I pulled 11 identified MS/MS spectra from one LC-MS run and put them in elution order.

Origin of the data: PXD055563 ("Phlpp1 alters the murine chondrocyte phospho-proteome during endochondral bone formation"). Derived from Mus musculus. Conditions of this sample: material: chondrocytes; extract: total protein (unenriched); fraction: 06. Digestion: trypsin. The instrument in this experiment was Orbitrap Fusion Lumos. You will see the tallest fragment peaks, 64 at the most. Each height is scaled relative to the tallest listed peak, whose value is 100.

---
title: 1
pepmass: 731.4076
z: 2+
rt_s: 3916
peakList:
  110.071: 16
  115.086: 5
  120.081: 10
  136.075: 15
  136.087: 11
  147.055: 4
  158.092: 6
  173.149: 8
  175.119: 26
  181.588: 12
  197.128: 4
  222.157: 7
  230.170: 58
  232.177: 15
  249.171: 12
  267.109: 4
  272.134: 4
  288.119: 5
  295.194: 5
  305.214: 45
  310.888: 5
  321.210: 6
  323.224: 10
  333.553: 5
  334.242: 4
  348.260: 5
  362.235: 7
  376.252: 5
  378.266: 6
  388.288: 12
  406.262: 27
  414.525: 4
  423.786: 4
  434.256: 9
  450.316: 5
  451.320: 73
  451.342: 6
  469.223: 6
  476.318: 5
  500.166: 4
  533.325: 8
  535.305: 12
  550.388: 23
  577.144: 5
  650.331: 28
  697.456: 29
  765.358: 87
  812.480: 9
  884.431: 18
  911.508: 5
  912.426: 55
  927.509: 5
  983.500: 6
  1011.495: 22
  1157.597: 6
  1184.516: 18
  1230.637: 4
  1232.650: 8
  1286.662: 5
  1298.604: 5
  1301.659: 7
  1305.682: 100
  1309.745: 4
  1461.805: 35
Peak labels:
  451.32 y1
  550.39 y2
  697.46 y3
  812.48 y4
  927.51 y5
  406.26 b1
  535.31 b2
  650.33 b3
  765.36 b4
  912.43 b5
  1011.50 b6
  378.27 a1
  884.43 a5
  983.50 a6
  1461.81 precursor
  120.08 F immonium
  305.21 cleaved tag
Putative peptide: [TMTpro]-TEDDFVK[TMTpro] [0.99]
Elemental formula: C53[13C]14H106N10[15N]4O21
Protein match: Ribosomal RNA processing protein 1 homolog B (Rrp1b, Q91YK2)
Protein's organism: Mus musculus

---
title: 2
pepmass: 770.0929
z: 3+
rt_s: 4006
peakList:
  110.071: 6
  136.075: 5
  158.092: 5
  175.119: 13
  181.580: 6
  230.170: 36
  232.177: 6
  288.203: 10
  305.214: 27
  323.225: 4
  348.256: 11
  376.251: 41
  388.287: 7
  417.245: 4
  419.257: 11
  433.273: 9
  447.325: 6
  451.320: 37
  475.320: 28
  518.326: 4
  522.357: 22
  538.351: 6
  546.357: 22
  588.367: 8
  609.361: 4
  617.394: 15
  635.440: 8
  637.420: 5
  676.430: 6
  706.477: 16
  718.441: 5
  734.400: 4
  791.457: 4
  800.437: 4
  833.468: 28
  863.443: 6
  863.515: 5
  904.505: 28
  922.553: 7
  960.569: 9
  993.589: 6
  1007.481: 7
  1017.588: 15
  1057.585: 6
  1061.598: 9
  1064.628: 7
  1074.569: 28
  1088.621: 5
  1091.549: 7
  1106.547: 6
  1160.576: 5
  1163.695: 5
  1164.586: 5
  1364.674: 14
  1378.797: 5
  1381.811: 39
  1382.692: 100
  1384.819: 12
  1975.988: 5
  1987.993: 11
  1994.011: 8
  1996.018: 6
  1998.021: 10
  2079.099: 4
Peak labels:
  451.32 y1
  538.35 y2
  637.42 y3
  863.52 y5
  960.57 y6
  609.36 y8 2+
  419.26 b1
  518.33 b2
  734.40 b4
  863.44 b5
  1091.55 b7
  305.21 cleaved tag
Putative peptide: [TMTpro]-NVSEELDRTPPEVSK[TMTpro] [0.90]
Elemental formula: C87[13C]14H168N22[15N]4O34
Protein match: Splicing factor 3B subunit 3 (Sf3b3, Q921M3)
Protein's organism: Mus musculus

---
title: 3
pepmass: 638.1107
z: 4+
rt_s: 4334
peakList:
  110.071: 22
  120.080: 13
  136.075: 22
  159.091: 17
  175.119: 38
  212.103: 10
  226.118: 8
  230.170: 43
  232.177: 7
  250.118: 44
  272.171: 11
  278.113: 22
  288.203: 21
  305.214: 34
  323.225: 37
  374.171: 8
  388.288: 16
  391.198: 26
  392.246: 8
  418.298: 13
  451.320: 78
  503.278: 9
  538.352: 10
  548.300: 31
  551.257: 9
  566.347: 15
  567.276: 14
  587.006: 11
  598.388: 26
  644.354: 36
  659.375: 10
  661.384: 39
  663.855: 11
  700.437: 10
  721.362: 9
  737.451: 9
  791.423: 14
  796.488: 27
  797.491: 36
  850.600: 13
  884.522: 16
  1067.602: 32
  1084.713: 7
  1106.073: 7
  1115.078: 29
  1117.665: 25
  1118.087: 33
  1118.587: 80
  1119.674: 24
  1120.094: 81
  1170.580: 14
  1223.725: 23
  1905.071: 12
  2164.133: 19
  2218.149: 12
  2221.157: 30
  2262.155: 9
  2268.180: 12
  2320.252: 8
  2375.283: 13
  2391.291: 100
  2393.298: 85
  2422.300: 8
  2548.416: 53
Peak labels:
  175.12 y1
  288.20 y2
  644.35 y5
  791.42 y6
  1223.73 y7
  663.86 b6 2+
  587.01 b7 3+
  120.08 F immonium
  305.21 cleaved tag
Putative peptide: [TMTpro]-K[TMTpro]ESEEDK[TMTpro]FPVC[Carbamidomethyl]IR [0.90]
Elemental formula: C94[13C]21H188N22[15N]6O33S
Protein match: Transcription factor SOX-9 (Sox9, Q04887)
Protein's organism: Mus musculus

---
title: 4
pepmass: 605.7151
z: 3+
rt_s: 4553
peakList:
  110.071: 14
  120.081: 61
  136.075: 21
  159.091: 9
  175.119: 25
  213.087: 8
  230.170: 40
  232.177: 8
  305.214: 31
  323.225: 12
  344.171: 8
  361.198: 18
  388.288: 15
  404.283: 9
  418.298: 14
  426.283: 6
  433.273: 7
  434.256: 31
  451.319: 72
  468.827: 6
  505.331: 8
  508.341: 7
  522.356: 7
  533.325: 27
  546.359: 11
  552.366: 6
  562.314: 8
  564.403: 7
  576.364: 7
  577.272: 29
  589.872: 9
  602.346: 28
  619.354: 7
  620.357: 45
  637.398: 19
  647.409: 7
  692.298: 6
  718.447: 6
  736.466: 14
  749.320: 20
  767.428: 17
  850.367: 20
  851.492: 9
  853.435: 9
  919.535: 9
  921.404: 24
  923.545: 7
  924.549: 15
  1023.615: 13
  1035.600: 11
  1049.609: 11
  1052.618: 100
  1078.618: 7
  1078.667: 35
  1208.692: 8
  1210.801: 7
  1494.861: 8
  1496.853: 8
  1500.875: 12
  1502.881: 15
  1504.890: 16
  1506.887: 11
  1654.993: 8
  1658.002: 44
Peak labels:
  451.32 y1
  637.40 y2
  736.47 y3
  851.49 y4
  1078.62 y6
  426.28 b2 2+
  589.87 b5 2+
  159.09 W immonium
  305.21 cleaved tag
Putative peptide: [TMTpro]-K[TMTpro]NIDVWK[TMTpro] [0.90]
Elemental formula: C66[13C]21H142N14[15N]6O20
Protein match: RNA cytosine C(5)-methyltransferase NSUN2 (Nsun2, Q1HFZ0)
Protein's organism: Mus musculus

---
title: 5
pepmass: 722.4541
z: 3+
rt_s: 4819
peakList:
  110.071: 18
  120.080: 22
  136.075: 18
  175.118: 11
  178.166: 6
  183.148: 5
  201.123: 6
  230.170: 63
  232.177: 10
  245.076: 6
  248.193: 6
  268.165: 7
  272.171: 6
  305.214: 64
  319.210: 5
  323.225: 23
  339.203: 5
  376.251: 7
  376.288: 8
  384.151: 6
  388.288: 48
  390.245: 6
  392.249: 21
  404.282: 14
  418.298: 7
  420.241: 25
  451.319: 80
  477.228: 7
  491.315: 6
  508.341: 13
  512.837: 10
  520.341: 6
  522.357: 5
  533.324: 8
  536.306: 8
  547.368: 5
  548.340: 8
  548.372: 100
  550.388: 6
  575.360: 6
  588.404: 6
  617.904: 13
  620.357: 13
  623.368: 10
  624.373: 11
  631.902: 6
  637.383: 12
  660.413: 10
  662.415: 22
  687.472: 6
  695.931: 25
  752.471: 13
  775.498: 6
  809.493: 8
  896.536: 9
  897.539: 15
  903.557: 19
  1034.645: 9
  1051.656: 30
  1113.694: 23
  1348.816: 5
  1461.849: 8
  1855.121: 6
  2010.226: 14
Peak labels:
  451.32 y1
  548.37 y2
  662.42 y3
  775.50 y4
  903.56 y6
  1113.69 y8
  420.24 b1
  533.32 b2
  620.36 b3
  575.36 b5 2+
  631.90 b6 2+
  660.41 b7 2+
  695.93 b8 2+
  752.47 b9 2+
  809.49 b10 2+
  1034.65 b4-H2O
  392.25 a1
  268.17 internal PIG
  339.20 internal PIGA
  305.21 cleaved tag
Putative peptide: [TMTpro]-DLSK[TMTpro]PIGALNPK[TMTpro] [0.99]
Elemental formula: C80[13C]21H172N18[15N]6O26

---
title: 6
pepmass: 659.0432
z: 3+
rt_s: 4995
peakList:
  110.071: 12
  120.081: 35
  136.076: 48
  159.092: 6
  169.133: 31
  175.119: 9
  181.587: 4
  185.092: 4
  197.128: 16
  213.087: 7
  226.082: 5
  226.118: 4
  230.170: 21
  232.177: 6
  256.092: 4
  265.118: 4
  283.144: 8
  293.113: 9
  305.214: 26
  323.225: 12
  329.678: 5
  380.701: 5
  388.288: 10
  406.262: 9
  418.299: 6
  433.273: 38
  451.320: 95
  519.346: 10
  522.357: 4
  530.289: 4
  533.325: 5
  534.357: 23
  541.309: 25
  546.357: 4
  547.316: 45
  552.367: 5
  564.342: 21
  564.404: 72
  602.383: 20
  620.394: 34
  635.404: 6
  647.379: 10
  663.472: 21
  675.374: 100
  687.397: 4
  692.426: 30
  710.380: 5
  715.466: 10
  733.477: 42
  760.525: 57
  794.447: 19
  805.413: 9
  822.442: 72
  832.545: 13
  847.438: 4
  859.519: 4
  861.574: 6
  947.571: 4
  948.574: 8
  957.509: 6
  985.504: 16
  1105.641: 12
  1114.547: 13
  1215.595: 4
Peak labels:
  451.32 y1
  564.40 y2
  663.47 y3
  760.53 y4
  861.57 y5
  433.27 b1
  547.32 b2
  675.37 b3
  822.44 b4
  985.50 b5
  1114.55 b6
  1215.60 b7
  530.29 b2-NH3
  805.41 b4-NH3
  647.38 a3
  794.45 a4
  957.51 a5
  169.13 internal PV-CO
  197.13 internal PV
  265.12 internal YE-CO
  293.11 internal YE
  120.08 F immonium
  136.08 Y immonium
  305.21 cleaved tag
Putative peptide: [TMTpro]-QNQFYETPVIK[TMTpro] [0.99]
Elemental formula: C79[13C]14H145N17[15N]4O25
Protein match: Heterogeneous nuclear ribonucleoprotein U-like protein 1 (Hnrnpul1, Q8VDM6)
Protein's organism: Mus musculus

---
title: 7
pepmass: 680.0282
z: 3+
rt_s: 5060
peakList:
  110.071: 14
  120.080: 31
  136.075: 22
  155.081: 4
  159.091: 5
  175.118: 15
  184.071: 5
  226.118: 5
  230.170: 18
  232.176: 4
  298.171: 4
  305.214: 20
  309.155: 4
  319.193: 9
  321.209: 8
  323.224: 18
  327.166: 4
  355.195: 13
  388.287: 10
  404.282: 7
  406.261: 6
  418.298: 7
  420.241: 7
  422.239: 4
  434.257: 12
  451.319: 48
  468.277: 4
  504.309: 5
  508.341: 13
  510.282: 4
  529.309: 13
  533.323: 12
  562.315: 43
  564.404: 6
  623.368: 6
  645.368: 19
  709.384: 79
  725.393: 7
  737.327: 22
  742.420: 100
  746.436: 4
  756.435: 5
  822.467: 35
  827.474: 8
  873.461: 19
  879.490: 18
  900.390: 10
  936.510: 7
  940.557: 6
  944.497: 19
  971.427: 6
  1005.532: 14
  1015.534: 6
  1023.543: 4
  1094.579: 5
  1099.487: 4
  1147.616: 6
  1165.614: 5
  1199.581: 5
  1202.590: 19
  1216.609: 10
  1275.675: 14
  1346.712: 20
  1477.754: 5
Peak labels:
  175.12 y1
  645.37 y6
  742.42 y7
  873.46 y8
  944.50 y9
  1015.53 y10
  1216.61 y13
  434.26 b1
  562.32 b2
  709.38 b3
  822.47 b4
  879.49 b5
  936.51 b6
  1023.54 b7
  1094.58 b8
  1165.61 b9
  725.39 y7-NH3
  1199.58 y13-NH3
  1005.53 b7-H2O
  1147.62 b9-H2O
  406.26 a1
  155.08 internal PG
  226.12 internal PGA
  327.17 internal PGAT
  120.08 F immonium
  305.21 cleaved tag
Putative peptide: [TMTpro]-EQFLGGSAAMPGATLQR [0.99]
Elemental formula: C82[13C]7H145N23[15N]2O27S
Protein match: Beta-1,4-galactosyltransferase 1 (B4galt1, P15535)
Protein's organism: Mus musculus

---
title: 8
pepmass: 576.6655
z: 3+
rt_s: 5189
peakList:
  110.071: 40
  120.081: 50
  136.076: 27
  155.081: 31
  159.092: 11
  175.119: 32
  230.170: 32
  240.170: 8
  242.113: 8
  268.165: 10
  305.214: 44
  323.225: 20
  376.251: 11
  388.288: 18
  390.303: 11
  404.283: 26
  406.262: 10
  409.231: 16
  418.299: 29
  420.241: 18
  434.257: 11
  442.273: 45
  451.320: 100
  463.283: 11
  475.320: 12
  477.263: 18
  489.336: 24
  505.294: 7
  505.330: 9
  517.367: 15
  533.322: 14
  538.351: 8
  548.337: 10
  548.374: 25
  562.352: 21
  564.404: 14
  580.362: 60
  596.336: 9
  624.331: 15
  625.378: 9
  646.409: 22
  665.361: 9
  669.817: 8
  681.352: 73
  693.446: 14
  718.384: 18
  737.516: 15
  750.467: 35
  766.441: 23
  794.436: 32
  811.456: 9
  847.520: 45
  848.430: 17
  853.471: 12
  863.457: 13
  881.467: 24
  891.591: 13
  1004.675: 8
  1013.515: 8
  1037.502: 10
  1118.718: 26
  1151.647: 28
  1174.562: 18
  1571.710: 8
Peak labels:
  451.32 y1
  580.36 y2
  693.45 y3
  750.47 y4
  847.52 y5
  420.24 b1
  477.26 b2
  624.33 b3
  681.35 b4
  794.44 b5
  881.47 b6
  562.35 y2-H2O
  863.46 b6-H2O
  596.34 a3
  766.44 a5
  853.47 a6
  242.11 internal SPG
  268.17 internal PGI
  120.08 F immonium
  305.21 cleaved tag
Putative peptide: [TMTpro]-DGFGLSPGIEK[TMTpro] [0.99]
Elemental formula: C66[13C]14H128N14[15N]4O23
Protein match: A-kinase anchor protein 9 (Akap9, Q70FJ1)
Protein's organism: Mus musculus

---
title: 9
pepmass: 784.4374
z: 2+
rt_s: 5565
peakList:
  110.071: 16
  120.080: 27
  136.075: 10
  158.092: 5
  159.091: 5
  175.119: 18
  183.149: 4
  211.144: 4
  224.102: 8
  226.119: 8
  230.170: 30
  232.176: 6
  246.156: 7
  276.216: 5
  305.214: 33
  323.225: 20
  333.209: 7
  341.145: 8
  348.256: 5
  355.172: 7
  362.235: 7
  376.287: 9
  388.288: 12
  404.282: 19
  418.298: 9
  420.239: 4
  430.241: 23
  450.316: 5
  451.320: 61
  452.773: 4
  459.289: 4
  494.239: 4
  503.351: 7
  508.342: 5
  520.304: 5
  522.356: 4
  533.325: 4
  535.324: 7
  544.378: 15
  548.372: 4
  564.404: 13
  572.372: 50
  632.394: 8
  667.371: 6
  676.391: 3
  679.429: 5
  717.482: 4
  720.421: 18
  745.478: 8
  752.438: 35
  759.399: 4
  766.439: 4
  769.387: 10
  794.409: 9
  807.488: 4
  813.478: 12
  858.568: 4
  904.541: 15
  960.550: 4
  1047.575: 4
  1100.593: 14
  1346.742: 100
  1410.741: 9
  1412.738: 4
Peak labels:
  175.12 y1
  246.16 y2
  494.24 y4
  404.28 b1
  503.35 b2
  632.39 b3
  745.48 b4
  858.57 b5
  158.09 y1-NH3
  430.24 y4-CH4SO
  759.40 y7-CH4SO
  1100.59 y10-CH4SO
  376.29 a1
  717.48 a4
  752.44 precursor-CH4SO 2+
  305.21 cleaved tag
Putative peptide: [TMTpro]-VVEILTDM[Oxidation]TAR [0.90]
Elemental formula: C61[13C]7H119N15[15N]2O22S
Protein match: Growth factor receptor-bound protein 10 (Grb10, Q60760)
Protein's organism: Mus musculus
Likely co-fragmented peptide: [TMTpro]-GPLPSGFSAVNDPQDIK[TMTpro] (3+, m/z 784.10): y1 451.32, b2 459.29, y2 564.40, b3 572.37, y3 679.43, y4 807.49, b6 813.48, y5 904.54, b7 960.55, b8 1047.58

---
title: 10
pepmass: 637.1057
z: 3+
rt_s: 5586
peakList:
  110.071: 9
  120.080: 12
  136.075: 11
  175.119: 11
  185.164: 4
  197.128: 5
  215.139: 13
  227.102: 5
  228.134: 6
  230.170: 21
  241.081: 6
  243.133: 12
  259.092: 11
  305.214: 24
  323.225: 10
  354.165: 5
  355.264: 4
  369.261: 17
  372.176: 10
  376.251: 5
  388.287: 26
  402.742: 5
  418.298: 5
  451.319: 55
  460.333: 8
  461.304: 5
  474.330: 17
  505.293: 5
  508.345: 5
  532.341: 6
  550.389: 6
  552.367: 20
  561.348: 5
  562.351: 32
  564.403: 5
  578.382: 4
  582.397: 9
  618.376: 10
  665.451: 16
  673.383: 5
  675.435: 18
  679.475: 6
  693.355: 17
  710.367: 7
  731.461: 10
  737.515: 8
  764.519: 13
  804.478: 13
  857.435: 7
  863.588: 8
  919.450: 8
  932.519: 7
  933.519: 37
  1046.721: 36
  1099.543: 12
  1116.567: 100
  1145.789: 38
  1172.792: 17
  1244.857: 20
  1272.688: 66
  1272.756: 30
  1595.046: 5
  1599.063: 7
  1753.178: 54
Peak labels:
  451.32 y1
  552.37 y2
  665.45 y3
  764.52 y4
  863.59 y5
  1172.79 y8
  737.52 b1
  369.26 b1 2+
  474.33 b3 2+
  1046.72 b4
  1145.79 b5
  1244.86 b6
  679.48 b7 2+
  578.38 y8-NH3 2+
  305.21 cleaved tag
Putative peptide: [TMTpro]-K[TMTpro]PIVVVLTK[TMTpro] [0.99]
Elemental formula: C72[13C]21H164N14[15N]6O20
Protein match: Rho GTPase-activating protein 35 (Arhgap35, Q91YM2)
Protein's organism: Mus musculus

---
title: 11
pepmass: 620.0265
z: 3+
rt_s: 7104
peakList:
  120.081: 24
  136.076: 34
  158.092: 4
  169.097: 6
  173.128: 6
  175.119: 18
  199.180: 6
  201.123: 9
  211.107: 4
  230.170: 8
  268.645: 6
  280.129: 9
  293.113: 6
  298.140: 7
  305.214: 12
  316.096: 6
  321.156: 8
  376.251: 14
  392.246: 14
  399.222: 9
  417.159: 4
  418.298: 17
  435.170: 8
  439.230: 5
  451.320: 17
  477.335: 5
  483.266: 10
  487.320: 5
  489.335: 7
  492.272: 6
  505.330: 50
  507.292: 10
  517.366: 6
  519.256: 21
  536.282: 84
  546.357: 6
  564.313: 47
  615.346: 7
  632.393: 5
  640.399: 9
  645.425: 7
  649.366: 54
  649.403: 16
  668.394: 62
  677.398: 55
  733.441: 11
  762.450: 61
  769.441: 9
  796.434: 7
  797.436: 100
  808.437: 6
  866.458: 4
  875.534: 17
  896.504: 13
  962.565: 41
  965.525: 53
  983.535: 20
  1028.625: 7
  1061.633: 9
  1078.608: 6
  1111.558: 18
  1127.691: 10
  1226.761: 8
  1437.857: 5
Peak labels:
  175.12 y1
  439.23 y3
  536.28 y4
  268.65 y4 2+
  649.37 y5
  762.45 y6
  875.53 y7
  962.57 y8
  1061.63 y9
  392.25 b1
  505.33 b2
  668.39 b3
  797.44 b4
  896.50 b5
  983.54 b6
  158.09 y1-NH3
  321.16 y2-NH3
  519.26 y4-NH3
  487.32 b2-H2O
  965.53 b6-H2O
  1078.61 b7-H2O
  477.34 a2
  640.40 a3
  769.44 a4
  173.13 internal SL-CO
  201.12 internal SL
  293.11 internal YE
  136.08 Y immonium
  305.21 cleaved tag
Putative peptide: [TMTpro]-SLYEVSLLLPTYR [0.99]
Elemental formula: C81[13C]7H141N17[15N]2O24
Protein match: FAT atypical cadherin 1 (Fat1, A0A1L1SQU7)
Protein's organism: Mus musculus